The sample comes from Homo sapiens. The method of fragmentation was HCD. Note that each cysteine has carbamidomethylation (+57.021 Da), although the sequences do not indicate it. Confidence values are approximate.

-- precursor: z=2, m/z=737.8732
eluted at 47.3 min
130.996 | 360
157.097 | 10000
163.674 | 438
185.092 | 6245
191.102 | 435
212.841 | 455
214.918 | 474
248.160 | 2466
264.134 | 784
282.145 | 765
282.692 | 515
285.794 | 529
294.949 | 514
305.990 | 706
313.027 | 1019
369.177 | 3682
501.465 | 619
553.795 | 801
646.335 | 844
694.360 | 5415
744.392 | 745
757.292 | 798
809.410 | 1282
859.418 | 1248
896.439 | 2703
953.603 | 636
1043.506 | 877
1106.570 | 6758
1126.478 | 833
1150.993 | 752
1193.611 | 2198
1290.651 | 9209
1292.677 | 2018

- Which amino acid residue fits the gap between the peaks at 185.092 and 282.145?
  The step is 97.053; proline (P) has residue mass 97.053 and matches it.

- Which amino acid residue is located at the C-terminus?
  Lysine, symbol K.

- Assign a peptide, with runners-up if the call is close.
  SPPSPLSGEFLDTK - 99%

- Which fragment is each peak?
  157.097 → a2
185.092 → b2
248.160 → y2
264.134 → b3-H2O
282.145 → b3
369.177 → b4
553.795 → y10(2+)
694.360 → y13(2+)
809.410 → y7
896.439 → y8
1106.570 → y10
1193.611 → y11
1290.651 → y12